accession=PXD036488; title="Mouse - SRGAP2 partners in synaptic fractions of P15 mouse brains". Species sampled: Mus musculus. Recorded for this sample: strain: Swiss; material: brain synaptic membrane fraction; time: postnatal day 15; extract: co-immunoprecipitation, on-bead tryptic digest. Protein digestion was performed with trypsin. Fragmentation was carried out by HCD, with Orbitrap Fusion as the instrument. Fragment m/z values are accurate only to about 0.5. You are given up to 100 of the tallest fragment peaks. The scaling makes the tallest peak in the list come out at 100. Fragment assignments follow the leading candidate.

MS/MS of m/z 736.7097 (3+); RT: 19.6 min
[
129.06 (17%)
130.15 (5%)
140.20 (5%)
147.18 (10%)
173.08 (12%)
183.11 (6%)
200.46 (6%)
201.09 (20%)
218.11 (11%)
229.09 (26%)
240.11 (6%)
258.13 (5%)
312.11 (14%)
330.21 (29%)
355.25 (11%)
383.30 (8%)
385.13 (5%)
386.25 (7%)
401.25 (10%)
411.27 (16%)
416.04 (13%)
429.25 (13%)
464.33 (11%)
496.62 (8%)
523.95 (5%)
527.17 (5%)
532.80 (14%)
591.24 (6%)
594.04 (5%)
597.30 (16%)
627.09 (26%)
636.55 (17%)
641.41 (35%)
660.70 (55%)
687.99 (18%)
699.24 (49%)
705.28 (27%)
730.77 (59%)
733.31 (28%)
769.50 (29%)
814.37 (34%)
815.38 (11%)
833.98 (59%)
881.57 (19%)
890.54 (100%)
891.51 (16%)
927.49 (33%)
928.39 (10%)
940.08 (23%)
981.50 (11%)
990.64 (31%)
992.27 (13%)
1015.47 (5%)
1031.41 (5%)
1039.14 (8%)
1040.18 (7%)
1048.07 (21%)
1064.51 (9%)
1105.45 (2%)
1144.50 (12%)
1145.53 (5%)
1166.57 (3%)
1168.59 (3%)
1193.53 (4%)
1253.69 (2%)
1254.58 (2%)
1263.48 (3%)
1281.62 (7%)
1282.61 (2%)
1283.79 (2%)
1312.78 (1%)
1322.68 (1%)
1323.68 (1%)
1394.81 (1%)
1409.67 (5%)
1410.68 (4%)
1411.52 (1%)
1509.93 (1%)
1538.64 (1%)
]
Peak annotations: y1 +K 147.18, y2 +A 218.11, y3 +H 355.25, y7 814.37, y8 +I 927.49, y8^2 464.33, y9 +H 1064.51, y9^2 532.80, y10 +E 1193.53, y10^2 597.30, y11 +E 1322.68, y12 +S 1409.67, y12^2 705.28, y13^2 +K 769.50, y14^2 +E 833.98, y15^2 +L 890.54, y15^3 594.04, y16^2 +V 940.08, y16^3 627.09, y17^2 +T 990.64, y17^3 660.70, y18^2 +D 1048.07, b2 +LD 229.09, b3 +T 330.21, b4 +V 429.25, b9 1015.47, b10 +E 1144.50, b11 +H 1281.62, b11^2 641.41, b12 +I 1394.81, b18^2 1031.41, b18^3 687.99, y1-18 129.06, y9-18^2 523.95, y15-18^2 881.57, y17-18^2 981.50, y18-18^2 1039.14, b3-18 312.11, b4-18 411.27, a4 401.25, a2 or y2-17 201.09, y6 or y18^3 699.24, parent-18^3 730.77, y7+i 815.38, y8+i 928.39, b10+i 1145.53, b11+i 1282.61, y11+i 1323.68, y12+i 1410.68
Potential peptides:
* LDTVLEKSEEHIDSKEHAK (prob. 0.99)
Modifications: none
Molecular formula: C94H154N26O35
Theoretical neutral mass: 2207.1070 Da
Share of listed intensity explained: 83%
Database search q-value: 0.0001
Protein: Microtubule-associated protein 2 (Map2, P20357)
Taxon: Mus musculus
Measured neutral mass: 2207.107 Da